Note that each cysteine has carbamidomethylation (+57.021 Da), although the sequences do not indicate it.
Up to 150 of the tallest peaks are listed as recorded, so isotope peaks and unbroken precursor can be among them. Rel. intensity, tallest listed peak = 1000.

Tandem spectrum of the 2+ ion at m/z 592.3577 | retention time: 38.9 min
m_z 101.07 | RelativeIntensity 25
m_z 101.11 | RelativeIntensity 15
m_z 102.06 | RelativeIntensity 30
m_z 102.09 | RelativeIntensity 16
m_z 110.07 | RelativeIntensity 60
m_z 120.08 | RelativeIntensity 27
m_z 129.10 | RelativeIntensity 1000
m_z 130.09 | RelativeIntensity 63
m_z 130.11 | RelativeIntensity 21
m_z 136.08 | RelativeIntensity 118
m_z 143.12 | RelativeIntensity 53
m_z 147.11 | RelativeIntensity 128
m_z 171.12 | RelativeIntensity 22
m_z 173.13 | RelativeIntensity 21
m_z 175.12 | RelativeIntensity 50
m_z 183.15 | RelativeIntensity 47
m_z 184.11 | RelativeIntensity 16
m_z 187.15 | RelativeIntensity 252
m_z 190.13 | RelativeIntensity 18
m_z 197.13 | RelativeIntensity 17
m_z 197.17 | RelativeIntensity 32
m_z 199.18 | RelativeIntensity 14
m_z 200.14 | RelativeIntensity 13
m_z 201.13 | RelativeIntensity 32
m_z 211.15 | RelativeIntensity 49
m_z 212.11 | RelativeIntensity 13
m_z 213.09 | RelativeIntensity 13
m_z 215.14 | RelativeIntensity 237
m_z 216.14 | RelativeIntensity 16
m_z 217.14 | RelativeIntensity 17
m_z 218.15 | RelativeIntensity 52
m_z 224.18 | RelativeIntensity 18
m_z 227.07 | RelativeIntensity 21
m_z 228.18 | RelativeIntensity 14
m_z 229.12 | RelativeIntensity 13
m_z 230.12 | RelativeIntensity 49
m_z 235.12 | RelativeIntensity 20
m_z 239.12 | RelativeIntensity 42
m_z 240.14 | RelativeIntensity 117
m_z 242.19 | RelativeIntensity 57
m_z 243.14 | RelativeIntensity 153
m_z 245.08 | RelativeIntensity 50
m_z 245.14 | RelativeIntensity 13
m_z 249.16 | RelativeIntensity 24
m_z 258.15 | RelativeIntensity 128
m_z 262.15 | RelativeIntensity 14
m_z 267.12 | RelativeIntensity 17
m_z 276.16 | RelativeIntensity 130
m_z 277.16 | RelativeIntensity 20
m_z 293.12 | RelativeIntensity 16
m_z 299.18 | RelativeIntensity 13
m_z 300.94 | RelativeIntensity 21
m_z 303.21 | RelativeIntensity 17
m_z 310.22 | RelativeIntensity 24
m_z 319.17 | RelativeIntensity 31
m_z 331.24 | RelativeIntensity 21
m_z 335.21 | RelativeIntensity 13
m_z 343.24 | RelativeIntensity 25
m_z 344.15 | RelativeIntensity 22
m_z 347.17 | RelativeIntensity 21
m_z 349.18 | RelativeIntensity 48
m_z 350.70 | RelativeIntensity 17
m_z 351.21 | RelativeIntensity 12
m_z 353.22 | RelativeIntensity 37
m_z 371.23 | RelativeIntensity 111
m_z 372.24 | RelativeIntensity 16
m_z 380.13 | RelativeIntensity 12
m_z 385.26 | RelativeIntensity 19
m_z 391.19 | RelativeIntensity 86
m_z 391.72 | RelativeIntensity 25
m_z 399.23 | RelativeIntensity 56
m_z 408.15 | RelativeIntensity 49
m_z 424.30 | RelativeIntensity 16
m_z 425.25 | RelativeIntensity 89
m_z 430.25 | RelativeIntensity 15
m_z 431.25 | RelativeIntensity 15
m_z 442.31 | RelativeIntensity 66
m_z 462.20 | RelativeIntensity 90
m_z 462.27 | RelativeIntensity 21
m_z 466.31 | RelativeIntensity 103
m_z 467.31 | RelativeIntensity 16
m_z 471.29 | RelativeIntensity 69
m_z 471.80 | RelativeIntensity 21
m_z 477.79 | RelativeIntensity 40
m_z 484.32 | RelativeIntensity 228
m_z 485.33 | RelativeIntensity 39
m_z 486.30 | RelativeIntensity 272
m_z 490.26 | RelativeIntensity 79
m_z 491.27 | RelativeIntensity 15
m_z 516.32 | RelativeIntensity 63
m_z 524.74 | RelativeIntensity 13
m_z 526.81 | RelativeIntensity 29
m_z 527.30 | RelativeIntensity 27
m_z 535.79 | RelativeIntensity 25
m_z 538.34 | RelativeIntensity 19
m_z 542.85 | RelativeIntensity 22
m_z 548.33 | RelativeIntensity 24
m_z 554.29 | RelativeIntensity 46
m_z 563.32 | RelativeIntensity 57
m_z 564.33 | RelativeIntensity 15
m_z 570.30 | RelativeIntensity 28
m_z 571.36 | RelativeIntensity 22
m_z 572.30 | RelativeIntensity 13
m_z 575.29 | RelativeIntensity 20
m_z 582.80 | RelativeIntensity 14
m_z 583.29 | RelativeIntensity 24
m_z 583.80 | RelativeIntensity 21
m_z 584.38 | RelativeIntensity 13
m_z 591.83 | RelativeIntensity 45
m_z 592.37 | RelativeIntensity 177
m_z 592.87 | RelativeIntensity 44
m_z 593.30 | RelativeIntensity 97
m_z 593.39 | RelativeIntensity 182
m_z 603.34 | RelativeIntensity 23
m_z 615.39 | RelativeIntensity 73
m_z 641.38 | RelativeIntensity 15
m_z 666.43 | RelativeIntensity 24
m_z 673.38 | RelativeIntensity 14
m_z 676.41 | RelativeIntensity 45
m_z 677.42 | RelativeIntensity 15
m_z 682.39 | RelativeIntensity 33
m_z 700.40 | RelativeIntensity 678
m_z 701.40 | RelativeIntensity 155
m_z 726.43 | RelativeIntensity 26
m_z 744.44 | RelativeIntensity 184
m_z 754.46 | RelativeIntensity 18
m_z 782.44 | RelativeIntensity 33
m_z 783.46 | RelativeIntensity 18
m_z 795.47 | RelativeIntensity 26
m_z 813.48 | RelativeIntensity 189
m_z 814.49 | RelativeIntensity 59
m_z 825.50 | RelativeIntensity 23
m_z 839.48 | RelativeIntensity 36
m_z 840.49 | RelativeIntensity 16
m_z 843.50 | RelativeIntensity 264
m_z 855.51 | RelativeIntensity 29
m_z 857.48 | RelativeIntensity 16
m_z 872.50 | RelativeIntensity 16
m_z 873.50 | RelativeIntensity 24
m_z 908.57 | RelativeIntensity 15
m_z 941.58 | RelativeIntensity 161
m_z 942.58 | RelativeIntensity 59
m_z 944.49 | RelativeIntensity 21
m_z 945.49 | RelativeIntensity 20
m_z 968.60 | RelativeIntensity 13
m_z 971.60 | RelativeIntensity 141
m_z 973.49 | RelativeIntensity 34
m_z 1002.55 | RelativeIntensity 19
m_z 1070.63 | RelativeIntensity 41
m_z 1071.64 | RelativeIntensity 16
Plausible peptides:
* IEKLPIVDEK (0.99)
Modifications: none
Chemical formula: C54H94N12O17
Calculated monoisotopic mass: 1182.6860 Da
Mass error: +12.5 ppm
Bond coverage: 9 of 9
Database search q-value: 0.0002
From protein: Inosine-5'-monophosphate dehydrogenase (guaB, A0A2R8A4L3)
Measured neutral mass: 1182.701 Da
Peak assignments:
- y1-H2O, 129.10
- y6, 700.40
- a2, 215.14
- b4, 484.32
- y7, 813.48
- y8, 941.58
- y6 M+1, 701.40
- b2, 243.14
- y2, 276.16
- y1, 147.11
- y2-H2O, 258.15
- b3, 371.23
- b4-H2O, 466.31
- internal-PIVD, 425.25
- y3, 391.19
- y4, 490.26
- y8++, 471.29
- y1-NH3, 130.09
- y7 M+1, 814.49
- y8 M+1, 942.58
- internal-PIVDE, 554.29
- y9, 1070.63
- b4 M+1, 485.33
- b3-H2O, 353.22
- y6-H2O, 682.39
- Imm-E, 102.06
- y9-H2O++, 526.81
- y9-NH3++, 527.30
- y7-H2O, 795.47
- a3, 343.24
- internal-PIV, 310.22
- y5, 603.34
- internal-VDE, 344.15
- y8++ M+1, 471.80
- y1-H2O M+1, 130.11
- y2 M+1, 277.16
- y6++, 350.70
- a2 M+1, 216.14
- b4-H2O M+1, 467.31
- b3 M+1, 372.24
- Imm-K, 101.11

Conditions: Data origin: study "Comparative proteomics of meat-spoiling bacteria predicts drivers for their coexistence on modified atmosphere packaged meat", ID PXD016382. Experimental condition: material: bacterial cells; medium: meat simulation medium; time: exponential growth phase. The proteins were cleaved with trypsin. Tandem mass spectra were obtained on Q Exactive HF-X by means of HCD fragmentation.